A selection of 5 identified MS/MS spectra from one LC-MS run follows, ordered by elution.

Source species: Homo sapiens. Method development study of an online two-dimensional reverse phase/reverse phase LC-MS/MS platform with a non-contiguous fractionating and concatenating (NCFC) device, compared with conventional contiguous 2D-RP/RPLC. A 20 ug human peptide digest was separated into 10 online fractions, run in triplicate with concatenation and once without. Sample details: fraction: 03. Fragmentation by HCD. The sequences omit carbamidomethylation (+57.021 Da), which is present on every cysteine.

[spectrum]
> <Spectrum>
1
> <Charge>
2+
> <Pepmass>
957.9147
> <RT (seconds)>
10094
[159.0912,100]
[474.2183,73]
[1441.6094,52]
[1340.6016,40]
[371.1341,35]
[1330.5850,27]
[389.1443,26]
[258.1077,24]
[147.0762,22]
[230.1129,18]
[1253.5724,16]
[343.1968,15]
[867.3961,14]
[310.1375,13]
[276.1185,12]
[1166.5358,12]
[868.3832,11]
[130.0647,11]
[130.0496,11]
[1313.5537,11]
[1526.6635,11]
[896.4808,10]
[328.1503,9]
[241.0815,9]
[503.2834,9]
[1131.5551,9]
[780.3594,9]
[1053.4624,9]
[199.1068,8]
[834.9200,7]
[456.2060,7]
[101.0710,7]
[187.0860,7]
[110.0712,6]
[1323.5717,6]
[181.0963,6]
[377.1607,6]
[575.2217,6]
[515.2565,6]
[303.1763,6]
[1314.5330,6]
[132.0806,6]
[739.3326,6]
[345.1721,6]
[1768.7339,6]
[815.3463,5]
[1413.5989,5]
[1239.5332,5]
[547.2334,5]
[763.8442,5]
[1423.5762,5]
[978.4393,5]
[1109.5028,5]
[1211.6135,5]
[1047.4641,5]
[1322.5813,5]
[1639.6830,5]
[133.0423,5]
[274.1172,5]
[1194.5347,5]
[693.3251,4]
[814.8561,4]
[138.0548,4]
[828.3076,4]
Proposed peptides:
1. DSWWSSGLQHEQPTEQ 0.99
Bonds covered: 11 of 15
From protein: Inositol 1,4,5-triphosphate receptor associated 1 (IRAG1, Q9Y6F6)
Protein's organism: Homo sapiens
What each peak is: 147.0762 -> y1, 276.1185 -> y2, 377.1607 -> y3, 474.2183 -> y4, 868.3832 -> y7, 1109.5028 -> y9, 1166.5358 -> y10, 1253.5724 -> y11, 1340.6016 -> y12, 1526.6635 -> y13, 763.8442 -> y13++, 389.1443 -> b3, 575.2217 -> b4, 1047.4641 -> b9, 1313.5537 -> b11, 1441.6094 -> b12, 1639.6830 -> b14, 1768.7339 -> b15, 130.0496 -> y1-NH3, 258.1077 -> y2-H2O, 456.2060 -> y4-H2O, 978.4393 -> y8-H2O, 1322.5813 -> y12-H2O, 1323.5717 -> y12-NH3, 371.1341 -> b3-H2O, 1423.5762 -> b12-H2O, 181.0963 -> PT-H2O internal, 199.1068 -> PT internal, 274.1172 -> SW internal, 310.1375 -> PTE-H2O internal, 328.1503 -> PTE internal, 101.0710 -> Imm-Q, 110.0712 -> Imm-H, 159.0912 -> Imm-W

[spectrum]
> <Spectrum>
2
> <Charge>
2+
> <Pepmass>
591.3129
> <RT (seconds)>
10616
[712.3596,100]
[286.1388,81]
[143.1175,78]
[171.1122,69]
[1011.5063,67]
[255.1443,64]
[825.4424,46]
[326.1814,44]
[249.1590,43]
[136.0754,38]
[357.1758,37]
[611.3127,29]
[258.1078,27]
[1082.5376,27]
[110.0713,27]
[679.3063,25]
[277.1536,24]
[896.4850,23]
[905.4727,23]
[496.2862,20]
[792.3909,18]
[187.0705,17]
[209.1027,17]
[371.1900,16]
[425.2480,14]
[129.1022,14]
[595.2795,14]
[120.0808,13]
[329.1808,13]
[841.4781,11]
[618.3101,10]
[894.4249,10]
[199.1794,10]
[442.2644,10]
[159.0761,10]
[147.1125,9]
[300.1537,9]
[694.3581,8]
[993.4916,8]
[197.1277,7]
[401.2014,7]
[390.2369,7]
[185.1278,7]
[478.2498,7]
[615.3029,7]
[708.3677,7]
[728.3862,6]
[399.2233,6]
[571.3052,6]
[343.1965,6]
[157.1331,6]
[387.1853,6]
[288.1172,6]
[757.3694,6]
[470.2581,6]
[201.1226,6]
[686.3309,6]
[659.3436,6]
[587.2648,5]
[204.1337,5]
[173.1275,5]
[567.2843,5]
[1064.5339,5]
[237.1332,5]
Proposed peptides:
1. VADALTN(deam)AVAHV 0.99
Bonds covered: 11 of 11
From protein: Hemoglobin subunit alpha (HBA1, P69905)
Protein's organism: Homo sapiens
What each peak is: 255.1443 -> y2, 326.1814 -> y3, 425.2480 -> y4, 496.2862 -> y5, 611.3127 -> y6, 712.3596 -> y7, 825.4424 -> y8, 896.4850 -> y9, 1011.5063 -> y10, 1082.5376 -> y11, 171.1122 -> b2, 286.1388 -> b3, 357.1758 -> b4, 470.2581 -> b5, 571.3052 -> b6, 686.3309 -> b7, 757.3694 -> b8, 1064.5339 -> b11, 237.1332 -> y2-H2O, 993.4916 -> y10-H2O, 143.1175 -> a2, 329.1808 -> a4, 442.2644 -> a5, 157.1331 -> AL-CO internal, 159.0761 -> AD-CO internal, 185.1278 -> AL internal, 187.0705 -> AD internal, 209.1027 -> AH internal, 258.1078 -> ADA internal, 288.1172 -> TN(deam)A internal, 300.1537 -> DAL internal, 371.1900 -> ADAL internal, 387.1853 -> TN(deam)AV internal, 401.2014 -> DALT internal, 110.0713 -> Imm-H

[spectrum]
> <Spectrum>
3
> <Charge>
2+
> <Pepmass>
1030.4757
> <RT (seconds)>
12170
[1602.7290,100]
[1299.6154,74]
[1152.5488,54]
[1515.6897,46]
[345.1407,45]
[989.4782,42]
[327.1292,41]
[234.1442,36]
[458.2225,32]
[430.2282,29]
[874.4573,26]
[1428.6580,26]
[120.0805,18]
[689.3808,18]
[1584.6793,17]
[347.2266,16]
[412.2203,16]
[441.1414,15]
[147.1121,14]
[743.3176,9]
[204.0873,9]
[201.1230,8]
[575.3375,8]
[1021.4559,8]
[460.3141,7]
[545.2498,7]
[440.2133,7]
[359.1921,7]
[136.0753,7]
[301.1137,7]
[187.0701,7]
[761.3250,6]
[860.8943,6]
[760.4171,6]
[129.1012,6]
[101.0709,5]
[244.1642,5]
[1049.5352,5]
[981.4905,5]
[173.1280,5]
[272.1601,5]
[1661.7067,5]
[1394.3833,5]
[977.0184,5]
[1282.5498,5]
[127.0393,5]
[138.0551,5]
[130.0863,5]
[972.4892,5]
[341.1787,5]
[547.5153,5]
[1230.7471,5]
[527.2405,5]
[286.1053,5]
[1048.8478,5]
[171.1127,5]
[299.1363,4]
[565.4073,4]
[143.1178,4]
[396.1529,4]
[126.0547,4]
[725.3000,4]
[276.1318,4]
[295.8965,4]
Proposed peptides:
1. ADTGISSEFYDNANDLLSK 0.99
Bonds covered: 16 of 18
From protein: Complement component C8 alpha chain (C8A, P07357)
Protein's organism: Homo sapiens
What each peak is: 147.1121 -> y1, 234.1442 -> y2, 347.2266 -> y3, 460.3141 -> y4, 575.3375 -> y5, 689.3808 -> y6, 760.4171 -> y7, 874.4573 -> y8, 989.4782 -> y9, 1152.5488 -> y10, 1299.6154 -> y11, 1428.6580 -> y12, 1515.6897 -> y13, 1602.7290 -> y14, 187.0701 -> b2, 345.1407 -> b4, 458.2225 -> b5, 545.2498 -> b6, 761.3250 -> b8, 129.1012 -> y1-H2O, 130.0863 -> y1-NH3, 327.1292 -> b4-H2O, 440.2133 -> b5-H2O, 527.2405 -> b6-H2O, 743.3176 -> b8-H2O, 430.2282 -> a5, 143.1178 -> GI-CO internal, 171.1127 -> GI internal, 173.1280 -> IS-CO internal, 201.1230 -> IS internal, 272.1601 -> TGI internal, 301.1137 -> DNA internal, 359.1921 -> TGIS internal, 120.0805 -> Imm-F, 136.0753 -> Imm-Y

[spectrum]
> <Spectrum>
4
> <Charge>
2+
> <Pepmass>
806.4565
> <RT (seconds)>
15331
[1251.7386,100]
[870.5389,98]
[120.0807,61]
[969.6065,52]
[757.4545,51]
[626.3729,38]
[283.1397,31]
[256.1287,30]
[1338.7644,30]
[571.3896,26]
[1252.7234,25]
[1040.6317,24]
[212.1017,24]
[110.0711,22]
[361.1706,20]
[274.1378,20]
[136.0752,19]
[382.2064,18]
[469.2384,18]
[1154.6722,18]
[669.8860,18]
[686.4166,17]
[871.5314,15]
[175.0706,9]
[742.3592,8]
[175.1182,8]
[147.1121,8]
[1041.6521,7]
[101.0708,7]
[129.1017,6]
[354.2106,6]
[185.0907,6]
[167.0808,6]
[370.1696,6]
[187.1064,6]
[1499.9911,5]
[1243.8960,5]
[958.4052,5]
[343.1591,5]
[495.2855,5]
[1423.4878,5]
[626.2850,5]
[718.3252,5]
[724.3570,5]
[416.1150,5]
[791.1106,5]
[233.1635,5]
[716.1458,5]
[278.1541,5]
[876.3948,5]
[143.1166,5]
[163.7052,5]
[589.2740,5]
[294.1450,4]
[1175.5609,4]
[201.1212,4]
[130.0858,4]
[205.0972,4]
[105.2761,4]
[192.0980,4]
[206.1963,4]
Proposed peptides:
1. SSVSPNAVIADLGLIR 0.99
Bonds covered: 10 of 15
From protein: Intermembrane lipid transfer protein VPS13C (VPS13C, Q709C8)
Protein's organism: Homo sapiens
What each peak is: 175.1182 -> y1, 571.3896 -> y5, 686.4166 -> y6, 757.4545 -> y7, 870.5389 -> y8, 969.6065 -> y9, 1040.6317 -> y10, 1251.7386 -> y12, 626.3729 -> y12++, 1338.7644 -> y13, 669.8860 -> y13++, 175.0706 -> b2, 274.1378 -> b3, 361.1706 -> b4, 256.1287 -> b3-H2O, 343.1591 -> b4-H2O, 724.3570 -> b8-H2O, 167.0808 -> SP-H2O internal, 185.0907 -> SP internal, 187.1064 -> SV internal, 212.1017 -> PN internal, 283.1397 -> PNA internal, 370.1696 -> SPNA internal, 382.2064 -> PNAV internal

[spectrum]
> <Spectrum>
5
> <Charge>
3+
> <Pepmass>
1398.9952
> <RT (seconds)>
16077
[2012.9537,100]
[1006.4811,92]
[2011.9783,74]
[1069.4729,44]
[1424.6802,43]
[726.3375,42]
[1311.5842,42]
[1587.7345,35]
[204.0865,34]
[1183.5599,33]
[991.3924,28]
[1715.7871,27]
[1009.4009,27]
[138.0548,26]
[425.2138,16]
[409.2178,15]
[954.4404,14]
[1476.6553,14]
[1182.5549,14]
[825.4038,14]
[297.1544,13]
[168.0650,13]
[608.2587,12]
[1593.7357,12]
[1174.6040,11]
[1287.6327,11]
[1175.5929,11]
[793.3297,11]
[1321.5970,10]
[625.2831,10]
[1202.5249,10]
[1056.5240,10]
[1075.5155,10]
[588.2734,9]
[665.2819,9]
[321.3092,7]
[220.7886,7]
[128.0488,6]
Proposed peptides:
1. SIYDEGQSEPLTGVFTTEEVPAQQYLEIDEVTTDSFR with an M+1 precursor 0.90
Bonds covered: 17 of 36
From protein: Collagen alpha-1(XIV) chain (COL14A1, Q05707)
Protein's organism: Homo sapiens
What each peak is: 409.2178 -> y3, 625.2831 -> y5, 726.3375 -> y6, 825.4038 -> y7, 954.4404 -> y8, 1069.4729 -> y9, 1182.5549 -> y10, 1311.5842 -> y11, 1424.6802 -> y12, 1587.7345 -> y13, 1715.7871 -> y14, 2011.9783 -> y17, 1006.4811 -> y17++, 608.2587 -> b5, 665.2819 -> b6, 793.3297 -> b7, 1009.4009 -> b9, 1476.6553 -> b14, 991.3924 -> b9-H2O, 1202.5249 -> b11-NH3, 297.1544 -> PAQ internal, 425.2138 -> PAQQ internal, 588.2734 -> PAQQY internal, 1183.5599 -> y10 isotope